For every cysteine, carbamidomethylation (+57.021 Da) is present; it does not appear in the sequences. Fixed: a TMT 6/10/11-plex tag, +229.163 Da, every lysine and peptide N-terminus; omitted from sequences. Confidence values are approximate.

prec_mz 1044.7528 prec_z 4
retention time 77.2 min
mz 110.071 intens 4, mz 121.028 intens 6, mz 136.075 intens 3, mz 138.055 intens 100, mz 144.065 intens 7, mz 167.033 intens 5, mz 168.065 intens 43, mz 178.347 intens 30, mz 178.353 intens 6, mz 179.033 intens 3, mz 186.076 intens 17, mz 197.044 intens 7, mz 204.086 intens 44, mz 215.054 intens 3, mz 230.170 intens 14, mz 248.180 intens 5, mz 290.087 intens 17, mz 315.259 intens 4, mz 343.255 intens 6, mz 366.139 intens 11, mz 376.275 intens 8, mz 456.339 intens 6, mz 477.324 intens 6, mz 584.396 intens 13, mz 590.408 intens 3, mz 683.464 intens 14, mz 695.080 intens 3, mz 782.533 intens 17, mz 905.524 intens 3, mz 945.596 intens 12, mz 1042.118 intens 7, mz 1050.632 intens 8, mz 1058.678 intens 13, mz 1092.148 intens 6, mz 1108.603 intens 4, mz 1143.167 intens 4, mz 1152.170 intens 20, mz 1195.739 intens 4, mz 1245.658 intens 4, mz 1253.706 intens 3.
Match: LLQVVYLHSNN[Glycan:HexNAc4Hex4NeuGc2]ITK at M+1
How sure: 90%
Competing matches: none in contention
Chemical formula: C169[13C]8H290N28[15N]2O83 | Explained intensity: 81% | Bond coverage: 11 of 13 | Neutral mass: 4174.982 Da (M+1 peak) | Order not shown by the fragments: S9-N11
Explained peaks: 110.071 [imm(H)]; 136.075 [imm(Y)]; 138.055 [HexNAc fragment]; 144.065 [HexNAc fragment]; 168.065 [HexNAc-2H2O]; 186.076 [HexNAc-H2O]; 204.086 [HexNAc]; 230.170 [intact tag]; 290.087 [NeuGc-H2O]; 315.259 [a1]; 343.255 [b1]; 366.139 [HexHexNAc]; 376.275 [y1]; 456.339 [b2]; 477.324 [y2]; 584.396 [b3]; 590.408 [y3]; 683.464 [b4]; 782.533 [b5]; 905.524 [y6]; 945.596 [b6]; 1050.632 [Y0 2+]; 1058.678 [b7]; 1152.170 [Y1 2+]; 1195.739 [b8]; 1253.706 [Y2 2+]

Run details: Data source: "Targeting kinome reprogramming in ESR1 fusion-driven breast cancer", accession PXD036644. Species in the dataset: Homo sapiens and Mus musculus. Experimental condition: material: patient-derived xenograft tumor; clinical group: ER-positive breast cancer; fraction: 04. Peptides were produced with trypsin as the protease. Which instrument and fragmentation? LTQ Orbitrap and HCD.